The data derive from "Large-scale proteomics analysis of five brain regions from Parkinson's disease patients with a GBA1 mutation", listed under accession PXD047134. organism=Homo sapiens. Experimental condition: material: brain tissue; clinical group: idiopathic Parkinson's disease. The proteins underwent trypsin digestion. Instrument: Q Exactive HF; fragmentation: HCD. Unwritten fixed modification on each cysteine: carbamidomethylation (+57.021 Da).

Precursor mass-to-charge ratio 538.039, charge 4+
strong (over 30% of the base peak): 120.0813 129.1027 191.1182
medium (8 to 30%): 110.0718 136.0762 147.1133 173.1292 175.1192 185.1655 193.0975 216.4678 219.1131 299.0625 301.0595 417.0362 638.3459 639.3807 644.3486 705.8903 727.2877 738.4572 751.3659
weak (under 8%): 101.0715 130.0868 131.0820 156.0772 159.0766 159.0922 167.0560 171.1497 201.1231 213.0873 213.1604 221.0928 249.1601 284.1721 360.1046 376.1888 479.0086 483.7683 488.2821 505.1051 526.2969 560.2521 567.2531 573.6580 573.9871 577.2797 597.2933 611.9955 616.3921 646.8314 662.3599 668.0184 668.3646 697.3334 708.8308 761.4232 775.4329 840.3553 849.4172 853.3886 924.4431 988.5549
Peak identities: 110.0718 Imm-H; 120.0813 Imm-F; 129.1027 y1-18; 130.0868 y1-17; 147.1133 y1; 185.1655 int VI-28; 191.1182 a2; 213.0873 int PN[Deamidated]; 213.1604 int VI; 219.1131 b2; 284.1721 y2; 526.2969 y4; 573.6580 y14(3+); 573.9871 y14(3+) iso1; 611.9955 y15(3+); 639.3807 y5; 644.3486 y16(3+); 668.0184 y17(3+); 668.3646 y11-17(2+); 697.3334 b12-18(2+); 738.4572 y6
Likeliest peptide: FAPN[Deamidated]HTKELEDKVIELHK
Probability: 0.85
Other contenders: anything else (confidence 0.15)
Monoisotopic mass: 2148.1215 Da
Protein: Band 4.1-like protein 3 (EPB41L3, Q9Y2J2)
Protein's organism: Homo sapiens